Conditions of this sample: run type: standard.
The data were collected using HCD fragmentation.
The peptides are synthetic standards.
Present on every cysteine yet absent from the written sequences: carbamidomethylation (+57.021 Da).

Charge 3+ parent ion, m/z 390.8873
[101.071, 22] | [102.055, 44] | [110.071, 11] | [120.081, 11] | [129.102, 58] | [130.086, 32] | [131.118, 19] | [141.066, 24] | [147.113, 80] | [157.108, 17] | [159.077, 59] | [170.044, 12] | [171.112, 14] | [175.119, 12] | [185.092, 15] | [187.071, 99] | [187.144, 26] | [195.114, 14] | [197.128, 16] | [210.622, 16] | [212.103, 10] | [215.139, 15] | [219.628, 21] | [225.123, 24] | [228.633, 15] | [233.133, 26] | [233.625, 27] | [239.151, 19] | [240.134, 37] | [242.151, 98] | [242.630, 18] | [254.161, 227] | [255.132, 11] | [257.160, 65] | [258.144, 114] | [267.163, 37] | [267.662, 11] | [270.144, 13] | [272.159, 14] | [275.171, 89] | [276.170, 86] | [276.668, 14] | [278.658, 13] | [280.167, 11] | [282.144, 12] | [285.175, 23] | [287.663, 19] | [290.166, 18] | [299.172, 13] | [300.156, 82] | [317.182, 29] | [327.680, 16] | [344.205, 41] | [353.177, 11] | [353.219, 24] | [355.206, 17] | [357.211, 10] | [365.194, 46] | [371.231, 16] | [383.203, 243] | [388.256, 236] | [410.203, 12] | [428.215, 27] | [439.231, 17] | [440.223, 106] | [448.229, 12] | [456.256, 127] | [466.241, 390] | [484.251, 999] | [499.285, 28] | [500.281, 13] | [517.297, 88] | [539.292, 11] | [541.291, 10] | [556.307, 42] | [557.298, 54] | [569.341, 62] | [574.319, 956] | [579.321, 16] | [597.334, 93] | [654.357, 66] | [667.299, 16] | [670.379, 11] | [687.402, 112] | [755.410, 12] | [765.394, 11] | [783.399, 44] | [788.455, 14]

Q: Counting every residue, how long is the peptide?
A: Length: 10 residues.

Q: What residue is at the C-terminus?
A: Lysine, symbol K.

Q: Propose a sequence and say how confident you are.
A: RPETLGELQK
Probability: 99%

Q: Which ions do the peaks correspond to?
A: 484.251 -> b4; 574.319 -> y5; 466.241 -> b4-18; 383.203 -> b3; 388.256 -> y3; 254.161 -> b2; 456.256 -> a4; 258.144 -> y2-17; 687.402 -> y6; 187.071 -> internal GE; 242.151 -> internal LQ; 597.334 -> b5; 275.171 -> y2; 517.297 -> y4; 300.156 -> internal LGE; 147.113 -> y1; 654.357 -> b6; 257.160 -> y2-18; 569.341 -> a5; 159.077 -> internal GE-28; 129.102 -> y1-18; 557.298 -> y5-17; 365.194 -> b3-18; 783.399 -> b7; 102.055 -> Imm-E; 556.307 -> y5-18; 344.205 -> y6^2+; 130.086 -> y1-17; 499.285 -> y4-18; 233.625 -> b4-18^2+; 428.215 -> internal GELQ; 187.144 -> internal TL-28; 101.071 -> Imm-Q; 287.663 -> y5^2+; 242.630 -> b4^2+; 290.166 -> b5-18^2+; 355.206 -> a3; 579.321 -> b5-18; 327.680 -> b6^2+; 371.231 -> y3-17; 197.128 -> internal TL-18; 215.139 -> internal TL; 171.112 -> internal LG; 788.455 -> y7; 272.159 -> internal TLG; 299.172 -> b5^2+; 278.658 -> y5-18^2+; 282.144 -> internal LGE-18; 670.379 -> y6-17; 765.394 -> b7-18